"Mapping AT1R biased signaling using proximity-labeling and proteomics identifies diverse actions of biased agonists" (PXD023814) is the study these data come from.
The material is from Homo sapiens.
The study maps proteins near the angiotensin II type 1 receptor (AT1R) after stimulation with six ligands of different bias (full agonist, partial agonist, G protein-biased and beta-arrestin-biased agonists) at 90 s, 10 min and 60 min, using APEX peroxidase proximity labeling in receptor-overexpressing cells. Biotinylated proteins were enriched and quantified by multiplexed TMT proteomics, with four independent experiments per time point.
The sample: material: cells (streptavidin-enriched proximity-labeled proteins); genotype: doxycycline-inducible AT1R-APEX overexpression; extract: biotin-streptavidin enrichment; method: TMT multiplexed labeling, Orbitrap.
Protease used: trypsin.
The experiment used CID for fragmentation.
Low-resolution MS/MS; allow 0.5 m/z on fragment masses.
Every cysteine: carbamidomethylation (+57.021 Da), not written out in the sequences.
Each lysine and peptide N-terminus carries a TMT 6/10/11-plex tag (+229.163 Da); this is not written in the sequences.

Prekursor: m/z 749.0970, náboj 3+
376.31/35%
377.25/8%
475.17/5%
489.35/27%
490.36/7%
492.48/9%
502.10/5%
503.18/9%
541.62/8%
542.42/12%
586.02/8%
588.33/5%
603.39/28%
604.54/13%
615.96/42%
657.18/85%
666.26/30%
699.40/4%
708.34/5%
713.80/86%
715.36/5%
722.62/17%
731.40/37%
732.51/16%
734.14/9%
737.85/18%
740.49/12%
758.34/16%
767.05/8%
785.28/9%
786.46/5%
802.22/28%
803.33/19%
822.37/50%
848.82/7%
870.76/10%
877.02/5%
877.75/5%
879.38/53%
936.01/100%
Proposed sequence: HPQLDYVFTLAQNLK, 99%
Modified residues: only the fixed ones
Formula: C99[13C]8H167N23[15N]2O27
Monoisotopic mass: 2244.2672 Da
Intensity explained: 40%
Protein: Utrophin (UTRN, P46939)
Position in protein: 2280-2294
Observed mass: 2244.269 Da
Ions assigned: 376.31 -> y1, 377.25 -> y1 iso1, 489.35 -> y2, 490.36 -> y2 iso1, 492.48 -> b6^2, 603.39 -> y3, 604.54 -> y3 iso1, 666.26 -> b9^2, 722.62 -> b10^2, 731.40 -> y4, 732.51 -> y4 iso1, 758.34 -> b11^2, 822.37 -> b12^2, 879.38 -> b13^2